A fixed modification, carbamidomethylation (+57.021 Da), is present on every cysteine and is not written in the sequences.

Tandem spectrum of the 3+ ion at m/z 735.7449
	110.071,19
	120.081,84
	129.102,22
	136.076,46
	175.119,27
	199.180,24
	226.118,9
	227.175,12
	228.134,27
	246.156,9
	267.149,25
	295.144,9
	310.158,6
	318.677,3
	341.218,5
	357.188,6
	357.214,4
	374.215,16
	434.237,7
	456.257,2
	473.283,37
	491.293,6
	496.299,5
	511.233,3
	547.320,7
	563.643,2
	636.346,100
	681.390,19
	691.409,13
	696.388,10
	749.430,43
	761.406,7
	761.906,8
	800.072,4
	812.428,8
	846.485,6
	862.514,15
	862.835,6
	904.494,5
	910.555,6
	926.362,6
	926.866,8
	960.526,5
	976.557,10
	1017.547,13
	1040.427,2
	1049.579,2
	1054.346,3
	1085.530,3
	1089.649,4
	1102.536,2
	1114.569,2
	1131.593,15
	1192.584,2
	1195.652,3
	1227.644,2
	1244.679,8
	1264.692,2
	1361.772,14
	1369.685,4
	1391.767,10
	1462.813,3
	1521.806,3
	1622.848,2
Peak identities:
* 110.071 = Imm-H
* 175.119 = y1+
* 199.180 = a2+
* 227.175 = b2+
* 246.156 = y2+
* 496.299 = y4+
* 681.390 = y10++
* 761.406 = y11++
* 761.906 = y11++ iso1
* 910.555 = y8+
* 1361.772 = y10+
* 1521.806 = y11+
* 1622.848 = y12+
Leading candidate: ILTAALTCPK(+226.08)TSLLHIAR
Estimated confidence: about even, 40%
Runners-up: another sequence or form [about even, 60%]
Observed mass: 2204.213 Da

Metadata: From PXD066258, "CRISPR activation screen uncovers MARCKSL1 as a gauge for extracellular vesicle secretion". The sample was prepared from Homo sapiens. Enzyme: trypsin. Method used for fragmentation: HCD.